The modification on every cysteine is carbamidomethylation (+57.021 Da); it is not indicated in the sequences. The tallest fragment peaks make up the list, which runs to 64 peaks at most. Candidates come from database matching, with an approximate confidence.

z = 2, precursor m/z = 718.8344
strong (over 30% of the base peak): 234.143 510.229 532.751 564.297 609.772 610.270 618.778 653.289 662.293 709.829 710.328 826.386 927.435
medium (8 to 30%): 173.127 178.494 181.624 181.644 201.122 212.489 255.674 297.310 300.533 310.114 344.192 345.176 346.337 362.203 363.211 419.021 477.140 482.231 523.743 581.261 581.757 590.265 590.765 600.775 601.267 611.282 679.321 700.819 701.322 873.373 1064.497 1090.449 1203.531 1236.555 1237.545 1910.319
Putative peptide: LSGN(deam)HTFDTTQSK, secure, 99%
Formula: C60H93N17O24
Explained intensity: 78%
Backbone bonds with an ion: 10 of 12
Species: Saccharomyces cerevisiae
Peak labels: 173.127 a2 | 201.122 b2 | 234.143 y2 | 310.114 int. GN(deam)H | 344.192 y3-18 | 345.176 y3-17 | 362.203 y3 | 482.231 a5 | 510.229 b5 | 523.743 y9-18^2 | 532.751 y9^2 | 564.297 y5 | 581.261 y10-18^2 | 581.757 y10-17^2 | 590.265 y10^2 | 609.772 y11-18^2 | 610.270 y11-17^2 | 611.282 b6 | 618.778 y11^2 | 653.289 y12-18^2 | 662.293 y12^2 | 679.321 y6 | 709.829 precursor-18^2 | 710.328 precursor-17^2 | 826.386 y7 | 873.373 b8 | 927.435 y8 | 1064.497 y9 | 1203.531 b11 | 1236.555 y11

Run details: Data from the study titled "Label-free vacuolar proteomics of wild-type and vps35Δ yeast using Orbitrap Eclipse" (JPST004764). Species sampled: Saccharomyces cerevisiae. Experimental condition: strain: BY4741; material: isolated vacuoles; genotype: vps35 deletion; time: stationary phase. enzyme=trypsin. The peptide ions were fragmented by HCD; the mass spectrometer was Orbitrap Eclipse.